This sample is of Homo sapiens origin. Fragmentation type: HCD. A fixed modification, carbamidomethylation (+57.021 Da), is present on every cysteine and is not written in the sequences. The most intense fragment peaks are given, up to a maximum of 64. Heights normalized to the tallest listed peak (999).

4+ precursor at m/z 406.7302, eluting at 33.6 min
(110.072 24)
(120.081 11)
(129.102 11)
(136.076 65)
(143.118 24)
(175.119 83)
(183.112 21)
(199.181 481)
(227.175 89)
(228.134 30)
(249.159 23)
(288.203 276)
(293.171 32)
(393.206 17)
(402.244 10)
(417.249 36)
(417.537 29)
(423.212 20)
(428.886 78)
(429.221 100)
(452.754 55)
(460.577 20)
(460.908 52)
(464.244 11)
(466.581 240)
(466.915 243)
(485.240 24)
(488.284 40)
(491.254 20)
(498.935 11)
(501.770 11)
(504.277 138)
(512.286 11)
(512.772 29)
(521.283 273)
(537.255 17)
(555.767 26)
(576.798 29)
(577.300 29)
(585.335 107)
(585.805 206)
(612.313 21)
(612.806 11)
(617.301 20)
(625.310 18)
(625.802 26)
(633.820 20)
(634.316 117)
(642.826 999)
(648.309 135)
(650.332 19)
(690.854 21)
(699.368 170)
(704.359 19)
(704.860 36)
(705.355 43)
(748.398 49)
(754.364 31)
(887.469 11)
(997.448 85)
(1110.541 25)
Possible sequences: {"LLINEHRYPAEIR": "99%"}
Monoisotopic mass: 1622.8893 Da
Error: +1.5 ppm
Backbone bonds with an ion: 12 of 12
Protein match: 5'-nucleotidase domain-containing protein 3 (NT5DC3, Q86UY8)
Protein positions: 125-137
Organism: Homo sapiens
Residues the ladder does not order: none
Marked peaks: 110.07 [imm(H)] | 136.08 [imm(Y)] | 175.12 [y1] | 199.18 [a2] | 227.18 [b2] | 228.13 [int(IN)] | 288.20 [y2] | 293.17 [y5(2+)] | 417.25 [y3] | 423.21 [int(EHR)] | 428.89 [y10(3+)] | 429.22 [y10(3+) M+1] | 452.75 [y7(2+)] | 466.58 [y11(3+)] | 466.92 [y11(3+) M+1] | 488.28 [y4] | 504.28 [y12(3+)] | 512.77 [y8-17(2+)] | 521.28 [y8(2+)] | 537.26 [int(NEHR)] | 576.80 [y9-18(2+)] | 577.30 [y9-18(2+) M+1] | 585.34 [y5] | 585.81 [y9(2+)] | 633.82 [y10-18(2+)] | 634.32 [y10-17(2+)] | 642.83 [y10(2+)] | 690.85 [y11-17(2+)] | 699.37 [y11(2+)] | 748.40 [y6] | 887.47 [y7-17]